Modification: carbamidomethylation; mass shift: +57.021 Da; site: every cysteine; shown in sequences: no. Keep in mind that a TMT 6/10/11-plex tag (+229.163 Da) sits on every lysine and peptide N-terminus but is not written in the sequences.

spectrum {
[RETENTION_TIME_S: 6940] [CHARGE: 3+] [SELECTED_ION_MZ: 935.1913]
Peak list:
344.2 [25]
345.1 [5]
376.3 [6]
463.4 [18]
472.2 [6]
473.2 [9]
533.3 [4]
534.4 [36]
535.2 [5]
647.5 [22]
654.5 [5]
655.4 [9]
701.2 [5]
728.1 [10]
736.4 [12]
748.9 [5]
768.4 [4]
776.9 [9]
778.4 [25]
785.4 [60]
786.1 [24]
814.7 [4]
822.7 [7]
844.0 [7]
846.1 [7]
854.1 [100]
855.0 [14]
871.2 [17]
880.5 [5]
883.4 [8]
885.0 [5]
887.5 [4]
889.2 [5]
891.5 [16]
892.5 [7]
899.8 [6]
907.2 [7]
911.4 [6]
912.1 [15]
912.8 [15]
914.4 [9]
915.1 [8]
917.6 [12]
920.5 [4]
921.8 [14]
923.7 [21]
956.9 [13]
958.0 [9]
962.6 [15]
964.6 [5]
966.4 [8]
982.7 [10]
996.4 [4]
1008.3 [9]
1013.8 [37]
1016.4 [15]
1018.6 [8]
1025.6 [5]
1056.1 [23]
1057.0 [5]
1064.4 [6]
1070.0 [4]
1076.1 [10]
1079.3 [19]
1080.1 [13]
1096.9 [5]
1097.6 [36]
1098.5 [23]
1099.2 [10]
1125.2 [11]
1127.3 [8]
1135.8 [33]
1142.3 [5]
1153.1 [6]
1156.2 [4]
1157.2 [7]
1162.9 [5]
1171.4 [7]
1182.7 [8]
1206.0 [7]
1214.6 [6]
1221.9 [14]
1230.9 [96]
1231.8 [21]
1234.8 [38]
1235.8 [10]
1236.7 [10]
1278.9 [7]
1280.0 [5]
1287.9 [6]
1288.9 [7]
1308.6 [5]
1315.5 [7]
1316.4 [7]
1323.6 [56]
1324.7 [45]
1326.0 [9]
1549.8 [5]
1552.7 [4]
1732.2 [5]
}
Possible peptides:
#1 NPNVNLTDKDGNTALMIASK - 99%
PTMs: only the fixed ones | Calculated monoisotopic mass: 2802.5518 Da | Backbone bonds with an ion: 16 of 19 | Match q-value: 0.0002 | Protein: Kinase D-interacting substrate of 220 kDa (KIDINS220, Q9ULH0) | Protein positions: 226-245 | Protein's organism: Homo sapiens | Neutral mass: 2802.552 Da | Order not fixed by the main ion series: P2-N3, L6-T7, G11-N12
Peak assignments: y(1) at 376.3; y(2) at 463.4; y(3) at 534.4; y(4) at 647.5; y(5) at 778.4; y(6) at 891.5; y(7) at 962.6; y(10) at 1234.8; y(12) 2+ at 854.1; y(15) 2+ at 1018.6; y(17) 2+ at 1125.2; y(19) 2+ at 1230.9; b(1) at 344.2; b(4) at 654.5; b(5) at 768.4; b(7) at 982.7; b(8) at 1097.6; b(9) 2+ at 728.1; b(10) 2+ at 785.4; b(12) 2+ at 871.2; b(13) 2+ at 921.8; b(14) 2+ at 956.9; b(15) 2+ at 1013.8; b(16) 2+ at 1079.3; b(17) 2+ at 1135.8; b(18) 2+ at 1171.4; b(19) 2+ at 1214.6; y(19)-H2O 2+ at 1221.9; b(7)-H2O at 964.6; y(6) isotope at 892.5; b(8) isotope at 1098.5; y(10) isotope at 1235.8

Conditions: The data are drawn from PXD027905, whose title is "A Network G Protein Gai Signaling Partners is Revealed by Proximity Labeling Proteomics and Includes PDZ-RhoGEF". The sample comes from Homo sapiens. The protease used was trypsin. Setup: Orbitrap Fusion, CID. Fragments were measured at unit resolution, so match them within 0.5 m/z.